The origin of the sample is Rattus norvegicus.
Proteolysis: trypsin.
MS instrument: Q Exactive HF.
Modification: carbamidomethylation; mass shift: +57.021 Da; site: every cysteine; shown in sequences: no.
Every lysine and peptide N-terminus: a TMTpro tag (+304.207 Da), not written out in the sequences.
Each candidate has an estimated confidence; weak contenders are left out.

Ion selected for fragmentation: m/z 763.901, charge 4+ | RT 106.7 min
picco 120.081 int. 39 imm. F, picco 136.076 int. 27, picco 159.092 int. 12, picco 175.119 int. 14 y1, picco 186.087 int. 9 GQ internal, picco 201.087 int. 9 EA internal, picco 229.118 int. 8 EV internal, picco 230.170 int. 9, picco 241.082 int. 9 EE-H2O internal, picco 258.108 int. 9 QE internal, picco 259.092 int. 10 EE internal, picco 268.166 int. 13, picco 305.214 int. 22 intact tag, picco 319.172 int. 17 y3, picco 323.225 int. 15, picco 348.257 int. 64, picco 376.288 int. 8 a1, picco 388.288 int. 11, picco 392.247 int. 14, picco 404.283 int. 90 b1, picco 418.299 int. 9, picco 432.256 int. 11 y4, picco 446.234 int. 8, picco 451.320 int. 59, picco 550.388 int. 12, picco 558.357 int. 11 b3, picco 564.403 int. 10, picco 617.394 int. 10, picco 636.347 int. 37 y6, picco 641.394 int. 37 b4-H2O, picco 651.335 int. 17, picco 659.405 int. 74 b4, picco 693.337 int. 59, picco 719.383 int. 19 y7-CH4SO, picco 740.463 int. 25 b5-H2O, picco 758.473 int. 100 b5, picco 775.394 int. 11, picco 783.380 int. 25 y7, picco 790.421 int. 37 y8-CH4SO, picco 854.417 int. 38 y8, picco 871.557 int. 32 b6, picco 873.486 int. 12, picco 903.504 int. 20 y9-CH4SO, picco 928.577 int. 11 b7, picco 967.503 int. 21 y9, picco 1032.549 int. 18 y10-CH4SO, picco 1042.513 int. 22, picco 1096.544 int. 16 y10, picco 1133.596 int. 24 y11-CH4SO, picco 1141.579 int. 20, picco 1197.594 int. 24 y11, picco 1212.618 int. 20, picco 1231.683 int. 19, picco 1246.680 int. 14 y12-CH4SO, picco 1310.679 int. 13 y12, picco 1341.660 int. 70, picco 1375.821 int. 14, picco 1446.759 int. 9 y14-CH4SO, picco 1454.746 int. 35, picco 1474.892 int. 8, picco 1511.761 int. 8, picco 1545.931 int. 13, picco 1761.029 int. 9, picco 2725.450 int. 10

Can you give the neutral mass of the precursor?
That works out to 3051.575 Da: (m/z − 1.00728) × 4.

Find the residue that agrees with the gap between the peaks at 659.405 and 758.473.
The spacing comes out at 99.068. That corresponds to valine (V), residue mass 99.068.

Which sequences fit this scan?
VPGTVLGQEEVEAELTELAM(ox)GFLGSR
Reliability: 0.99
Other contenders: -

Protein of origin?
Protein phosphatase 1F (Ppm1f, Q9WVR7), residues 43 to 68.

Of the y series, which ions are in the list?
y1, y3, y4, y6, y7, y8, y9, y10, y11 and y12.